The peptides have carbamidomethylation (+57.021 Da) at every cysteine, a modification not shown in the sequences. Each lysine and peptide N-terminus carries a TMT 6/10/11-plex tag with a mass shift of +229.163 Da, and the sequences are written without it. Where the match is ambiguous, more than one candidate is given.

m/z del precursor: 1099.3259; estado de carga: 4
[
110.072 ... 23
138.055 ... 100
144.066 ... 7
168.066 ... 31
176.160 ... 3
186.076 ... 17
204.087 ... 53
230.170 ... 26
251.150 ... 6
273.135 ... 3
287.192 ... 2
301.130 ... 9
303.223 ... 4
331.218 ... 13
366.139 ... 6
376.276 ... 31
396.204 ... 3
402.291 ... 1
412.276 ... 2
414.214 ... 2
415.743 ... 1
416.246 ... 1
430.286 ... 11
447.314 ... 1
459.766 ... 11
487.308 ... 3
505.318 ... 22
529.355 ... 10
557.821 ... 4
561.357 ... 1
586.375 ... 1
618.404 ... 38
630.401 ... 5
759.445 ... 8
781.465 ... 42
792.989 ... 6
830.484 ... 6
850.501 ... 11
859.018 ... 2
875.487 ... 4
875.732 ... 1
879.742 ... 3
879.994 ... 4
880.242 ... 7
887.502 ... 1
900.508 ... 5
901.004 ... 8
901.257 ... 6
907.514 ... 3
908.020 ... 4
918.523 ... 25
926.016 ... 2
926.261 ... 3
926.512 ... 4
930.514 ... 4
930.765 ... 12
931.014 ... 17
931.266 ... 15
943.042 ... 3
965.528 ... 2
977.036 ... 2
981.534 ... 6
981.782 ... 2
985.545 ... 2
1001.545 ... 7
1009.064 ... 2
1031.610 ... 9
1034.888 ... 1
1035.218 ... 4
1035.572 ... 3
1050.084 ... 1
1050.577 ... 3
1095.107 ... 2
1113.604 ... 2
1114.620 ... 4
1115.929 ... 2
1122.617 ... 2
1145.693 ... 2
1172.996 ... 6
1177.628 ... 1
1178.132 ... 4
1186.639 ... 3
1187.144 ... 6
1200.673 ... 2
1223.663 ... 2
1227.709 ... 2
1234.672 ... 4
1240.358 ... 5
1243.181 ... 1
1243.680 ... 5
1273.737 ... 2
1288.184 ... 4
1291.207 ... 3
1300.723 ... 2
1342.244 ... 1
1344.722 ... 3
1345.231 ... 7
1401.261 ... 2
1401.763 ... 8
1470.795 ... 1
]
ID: TVVTEAGNLLKDNATQEEILHYLEK plus an N-glycan near 876 Da; its composition is open, taking the precursor as the M+2 isotope peak (0.90)
Measured neutral mass: 4393.274 Da
Identified fragments: y1 at 376.276, y2 at 505.318, y3 at 618.404, y4 at 781.465, y5 at 918.523, y5++ at 459.766, y6 at 1031.610, y8 at 1273.737, b1 at 331.218, b2 at 430.286, b3 at 529.355, b4 at 630.401, b5 at 759.445, b6 at 830.484, b7 at 887.502, b8 at 1001.545, b10 at 1227.709, b11++ at 792.989, b12++ at 850.501, b14++ at 943.042, b18++ at 1186.639, b19++ at 1243.181, y2-H2O at 487.308, y5-H2O at 900.508, b2-H2O at 412.276, b17-NH3++ at 1113.604, b18-H2O++ at 1177.628, b18-NH3++ at 1178.132, b19-NH3++ at 1234.672, b20-NH3++ at 1291.207, a1 at 303.223, a2 at 402.291, oxonium HexNAc fragment at 138.055, oxonium HexNAc fragment at 144.066, oxonium HexNAc-2H2O at 168.066, oxonium HexNAc-H2O at 186.076, oxonium HexNAc at 204.087, oxonium HexHexNAc at 366.139, Y0++++ at 879.742, Y1++++ at 930.514, Y1+++ at 1240.358, int LH at 251.150, int HY-CO at 273.135, int HY at 301.130, int LHY at 414.214, int LKD at 586.375, imm. H at 110.072, tag ion at 230.170, Y0++++ M+1 at 879.994, Y0++++ M+2 at 880.242, Y1++++ M+1 at 930.765, Y1++++ M+2 at 931.014, Y1++++ M+3 at 931.266, b18++ M+1 at 1187.144

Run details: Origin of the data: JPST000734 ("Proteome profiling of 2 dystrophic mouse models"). Sample source (organism): Mus musculus. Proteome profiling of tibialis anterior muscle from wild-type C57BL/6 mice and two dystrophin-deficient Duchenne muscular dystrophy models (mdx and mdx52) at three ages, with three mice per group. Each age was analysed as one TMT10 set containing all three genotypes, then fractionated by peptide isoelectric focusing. Sample details: strain: C57BL/6 background; material: tibialis anterior muscle; health: mixed: healthy and Duchenne muscular dystrophy models; multiplexed genotypes: wild type, mdx, mdx52 (3 mice each); fraction: IEF fraction 55. enzyme=trypsin. The measurements used Q Exactive as the mass spectrometer and HCD for fragmentation.